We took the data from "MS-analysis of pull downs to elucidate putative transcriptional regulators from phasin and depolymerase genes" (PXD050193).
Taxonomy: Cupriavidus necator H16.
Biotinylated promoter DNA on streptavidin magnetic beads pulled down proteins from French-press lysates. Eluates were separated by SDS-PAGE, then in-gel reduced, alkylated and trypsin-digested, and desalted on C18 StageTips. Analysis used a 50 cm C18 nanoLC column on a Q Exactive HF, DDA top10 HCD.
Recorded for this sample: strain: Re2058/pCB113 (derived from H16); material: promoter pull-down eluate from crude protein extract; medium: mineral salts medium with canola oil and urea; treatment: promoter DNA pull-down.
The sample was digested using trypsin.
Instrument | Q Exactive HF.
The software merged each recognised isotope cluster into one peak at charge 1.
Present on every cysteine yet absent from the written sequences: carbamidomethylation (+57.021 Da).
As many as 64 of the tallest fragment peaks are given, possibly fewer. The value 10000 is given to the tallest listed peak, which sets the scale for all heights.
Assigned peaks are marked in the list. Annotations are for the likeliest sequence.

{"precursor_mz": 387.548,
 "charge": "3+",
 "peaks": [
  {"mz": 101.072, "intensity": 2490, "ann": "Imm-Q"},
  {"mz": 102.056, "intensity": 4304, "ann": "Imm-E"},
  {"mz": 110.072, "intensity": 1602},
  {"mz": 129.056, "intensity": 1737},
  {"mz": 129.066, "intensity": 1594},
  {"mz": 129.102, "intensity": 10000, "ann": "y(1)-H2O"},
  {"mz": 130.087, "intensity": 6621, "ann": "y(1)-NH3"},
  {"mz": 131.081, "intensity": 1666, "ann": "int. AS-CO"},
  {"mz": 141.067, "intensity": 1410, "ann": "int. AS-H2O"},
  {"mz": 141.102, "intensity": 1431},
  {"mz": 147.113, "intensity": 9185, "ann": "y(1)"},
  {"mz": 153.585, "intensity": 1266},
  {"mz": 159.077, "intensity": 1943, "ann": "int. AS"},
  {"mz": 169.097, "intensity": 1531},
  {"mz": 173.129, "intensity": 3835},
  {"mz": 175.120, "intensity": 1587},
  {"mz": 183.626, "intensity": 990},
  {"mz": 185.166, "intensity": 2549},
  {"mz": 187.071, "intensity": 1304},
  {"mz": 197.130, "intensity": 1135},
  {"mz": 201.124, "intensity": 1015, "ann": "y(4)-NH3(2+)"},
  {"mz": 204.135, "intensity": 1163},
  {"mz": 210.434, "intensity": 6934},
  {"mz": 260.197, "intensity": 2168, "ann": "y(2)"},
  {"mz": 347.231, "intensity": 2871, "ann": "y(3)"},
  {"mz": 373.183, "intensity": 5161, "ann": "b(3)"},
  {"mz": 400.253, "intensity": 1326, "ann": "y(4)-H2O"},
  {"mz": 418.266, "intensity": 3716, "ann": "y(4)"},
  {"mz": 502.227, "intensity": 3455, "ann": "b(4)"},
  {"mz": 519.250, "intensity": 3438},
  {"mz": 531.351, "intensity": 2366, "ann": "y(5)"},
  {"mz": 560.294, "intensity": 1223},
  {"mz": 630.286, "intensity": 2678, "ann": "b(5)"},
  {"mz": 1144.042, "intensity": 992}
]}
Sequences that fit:
* RTDEQLASLK (prob. 99%)
Modifications: none; Molecular formula: C48H85N15O18; Explained intensity: 65%; Bonds covered: 7 of 9; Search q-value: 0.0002; Order not fixed by the main ion series: R1-D3